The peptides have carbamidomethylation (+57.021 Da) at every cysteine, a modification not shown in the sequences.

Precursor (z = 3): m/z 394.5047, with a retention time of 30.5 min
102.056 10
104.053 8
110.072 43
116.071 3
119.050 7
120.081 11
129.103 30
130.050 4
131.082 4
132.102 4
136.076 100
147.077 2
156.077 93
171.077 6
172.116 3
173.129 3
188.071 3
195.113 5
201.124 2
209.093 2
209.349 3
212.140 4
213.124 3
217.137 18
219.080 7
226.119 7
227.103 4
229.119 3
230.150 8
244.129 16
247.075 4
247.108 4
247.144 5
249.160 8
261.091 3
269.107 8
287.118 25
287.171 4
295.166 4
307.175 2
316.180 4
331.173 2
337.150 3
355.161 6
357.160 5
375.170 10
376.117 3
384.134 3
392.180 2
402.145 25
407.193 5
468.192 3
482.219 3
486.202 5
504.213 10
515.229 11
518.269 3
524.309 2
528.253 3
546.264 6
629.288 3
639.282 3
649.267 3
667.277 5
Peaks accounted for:
* 156.077 = y1
* 287.118 = y2
* 402.145 = y3
* 515.229 = y4
* 244.129 = b2
* 375.170 = b3
* 504.213 = b4
* 667.277 = b5
* 269.107 = y2-H2O
* 384.134 = y3-H2O
* 226.119 = b2-H2O
* 227.103 = b2-NH3
* 357.160 = b3-H2O
* 486.202 = b4-H2O
* 649.267 = b5-H2O
* 639.282 = a5
* 201.124 = internal-LD-CO
* 219.080 = internal-DM-CO
* 229.119 = internal-LD
* 247.075 = internal-DM
* 261.091 = internal-ME
* 376.117 = internal-DME
* 392.180 = internal-YLD
* 102.056 = imm(E)
* 104.053 = imm(M)
* 110.072 = imm(H)
* 136.076 = imm(Y)
Putative peptide: KDMEYLDMH, 99%
Modified residues: none; Cleavages seen: 7 of 8; Stretches of unproven order: K1-D2

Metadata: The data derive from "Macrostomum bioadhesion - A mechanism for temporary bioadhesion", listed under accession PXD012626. The sample was taken from Macrostomum lignano. Sample conditions: strain: DV1; material: tail tissue; extract: deglycosylated. Enzyme: Lys-N. These are HCD spectra acquired on Q Exactive.